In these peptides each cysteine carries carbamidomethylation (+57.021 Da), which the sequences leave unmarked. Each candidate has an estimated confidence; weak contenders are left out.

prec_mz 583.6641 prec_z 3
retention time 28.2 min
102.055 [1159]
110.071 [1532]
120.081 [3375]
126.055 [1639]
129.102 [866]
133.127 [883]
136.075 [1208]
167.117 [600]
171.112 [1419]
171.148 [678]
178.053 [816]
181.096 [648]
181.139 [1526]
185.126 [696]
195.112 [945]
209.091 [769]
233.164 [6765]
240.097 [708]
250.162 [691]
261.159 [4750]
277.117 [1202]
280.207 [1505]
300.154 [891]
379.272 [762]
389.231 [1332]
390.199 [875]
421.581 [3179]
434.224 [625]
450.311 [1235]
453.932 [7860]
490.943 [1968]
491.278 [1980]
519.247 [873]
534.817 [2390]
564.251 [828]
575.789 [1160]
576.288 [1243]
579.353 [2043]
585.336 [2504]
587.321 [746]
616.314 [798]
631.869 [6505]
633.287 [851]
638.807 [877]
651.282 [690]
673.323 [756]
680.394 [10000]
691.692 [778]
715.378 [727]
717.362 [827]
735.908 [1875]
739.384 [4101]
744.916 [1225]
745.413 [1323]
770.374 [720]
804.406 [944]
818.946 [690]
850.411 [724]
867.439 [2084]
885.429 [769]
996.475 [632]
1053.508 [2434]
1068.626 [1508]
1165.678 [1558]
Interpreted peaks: [(587.321, "y6"), (715.378, "y7 +Q"), (1068.626, "y10 +PKK"), (534.817, "y10^2"), (1165.678, "y11 +P"), (631.869, "y12^2 +P"), (680.394, "y13^2 +P"), (453.932, "y13^3"), (744.916, "y14^2 +E"), (261.159, "b2 +IF"), (390.199, "b3 +E"), (735.908, "y14-18^2"), (233.164, "a2"), (102.055, "imm E"), (120.081, "imm F"), (745.413, "y14^2 13C")]
Putative peptide: IFEPPPPKKQNGAIGR
Conf.: 90%
Mods: none
Chemical formula: C80H129N23O21
Precursor error: -1.6 ppm

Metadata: The biological material was derived from Homo sapiens. Conditions of this sample: extract: whole proteome; method: triplex SILAC (light/medium/heavy), basic reversed-phase fractionation, Q Exactive; silac mix: light lenalidomide 1 uM, medium lenalidomide 10 uM, heavy DMSO; fraction: 10. The protease here was trypsin. Acquired with HCD fragmentation.